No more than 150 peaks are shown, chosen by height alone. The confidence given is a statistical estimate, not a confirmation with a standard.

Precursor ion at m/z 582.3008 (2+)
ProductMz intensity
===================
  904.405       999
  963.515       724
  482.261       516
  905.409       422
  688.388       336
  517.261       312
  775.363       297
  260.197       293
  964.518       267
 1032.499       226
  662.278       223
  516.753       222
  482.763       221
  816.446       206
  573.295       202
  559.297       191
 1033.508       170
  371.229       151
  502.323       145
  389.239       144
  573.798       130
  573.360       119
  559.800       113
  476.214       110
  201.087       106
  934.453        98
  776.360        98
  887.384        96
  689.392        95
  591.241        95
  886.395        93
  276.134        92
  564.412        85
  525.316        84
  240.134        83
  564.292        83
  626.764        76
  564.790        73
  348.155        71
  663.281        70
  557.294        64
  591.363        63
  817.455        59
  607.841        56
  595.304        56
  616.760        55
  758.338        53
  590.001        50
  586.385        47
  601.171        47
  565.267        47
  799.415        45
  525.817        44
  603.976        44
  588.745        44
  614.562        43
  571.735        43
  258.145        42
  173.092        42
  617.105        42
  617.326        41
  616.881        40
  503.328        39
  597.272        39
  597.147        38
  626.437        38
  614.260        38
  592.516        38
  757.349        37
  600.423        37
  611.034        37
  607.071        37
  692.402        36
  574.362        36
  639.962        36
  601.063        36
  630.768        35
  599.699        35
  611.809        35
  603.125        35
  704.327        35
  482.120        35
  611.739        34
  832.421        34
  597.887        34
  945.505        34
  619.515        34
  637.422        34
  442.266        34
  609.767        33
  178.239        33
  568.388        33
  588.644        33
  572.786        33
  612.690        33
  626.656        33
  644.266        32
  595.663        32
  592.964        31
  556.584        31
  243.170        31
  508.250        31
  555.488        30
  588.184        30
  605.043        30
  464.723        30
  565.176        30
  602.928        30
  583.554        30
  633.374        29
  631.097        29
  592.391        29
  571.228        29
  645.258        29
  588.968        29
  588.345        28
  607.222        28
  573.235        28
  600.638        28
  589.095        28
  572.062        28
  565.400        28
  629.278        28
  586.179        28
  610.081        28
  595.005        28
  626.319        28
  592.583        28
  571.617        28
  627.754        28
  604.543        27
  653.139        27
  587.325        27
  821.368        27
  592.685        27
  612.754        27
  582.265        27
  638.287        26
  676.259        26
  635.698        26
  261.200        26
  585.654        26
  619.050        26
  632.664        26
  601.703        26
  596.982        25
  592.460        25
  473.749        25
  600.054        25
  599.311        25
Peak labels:
173.09 a2+
201.09 b2+
240.13 int EK-H2O
243.17 y2-NH3+
258.15 int EK
260.20 y2+
261.20 y2+ isotope
276.13 int FQ
348.16 b3+
371.23 y3-H2O+
389.24 y3+
442.27 int ALEK
473.75 y8-NH3++
476.21 b4+
482.26 y8++
482.76 y8++ isotope
502.32 y4+
503.33 y4+ isotope
516.75 b9++
573.24 b5-H2O+
573.30 precursor-H2O++
573.36 y5+
573.80 precursor-H2O++ isotope
574.36 y5+ isotope
591.24 b5+
644.27 b6-H2O+
645.26 b6-NH3+
662.28 b6+
663.28 b6+ isotope
688.39 y6+
689.39 y6+ isotope
757.35 b7-H2O+
758.34 b7-NH3+
775.36 b7+
776.36 b7+ isotope
799.42 y7-NH3+
816.45 y7+
817.46 y7+ isotope
886.40 b8-H2O+
887.38 b8-NH3+
904.41 b8+
905.41 b8+ isotope
945.51 y8-H2O+
963.52 y8+
964.52 y8+ isotope
1032.50 b9+
1033.51 b9+ isotope
Candidate peptides:
- AEFQDALEKL 99%
Modified residues: none
Error: +0.0 ppm
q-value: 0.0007
Order not shown by the fragments: A1-E2

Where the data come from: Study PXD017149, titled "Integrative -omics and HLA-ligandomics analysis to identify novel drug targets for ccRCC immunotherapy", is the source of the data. The origin of the sample is Homo sapiens. Sample details: material: kidney tumor tissue; clinical group: clear cell renal cell carcinoma. Was there a digestion step? No, the peptides were measured without protease treatment. MS instrument: LTQ Orbitrap | fragmentation: CID.